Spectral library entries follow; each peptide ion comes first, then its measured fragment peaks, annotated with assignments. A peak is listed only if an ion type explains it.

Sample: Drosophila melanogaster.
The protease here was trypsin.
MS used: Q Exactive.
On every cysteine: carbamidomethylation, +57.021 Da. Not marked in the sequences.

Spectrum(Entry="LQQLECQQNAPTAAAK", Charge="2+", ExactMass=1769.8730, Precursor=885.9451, mzs=[129.102,147.113,218.150,225.123,242.150,257.123,289.186,353.182,360.226,370.208,558.325,612.331,629.363,743.403,820.395,854.445,871.467,999.525,1142.533,1159.559,1213.558,1288.601,1401.685,1529.735], intensities=[21,16,24,25,94,18,25,11,22,61,100,13,36,29,14,14,30,17,14,70,21,68,36,25], assignment=["y1-H2O","y1","y2","b2-NH3","b2","QQ internal","y3","b3-NH3","y4","b3","y6","b5","y7","y8","y15-H2O²⁺","y9-NH3","y9","y10","b9","y11","b10","y12","y13","y14"])
ID confidence: confident, 99%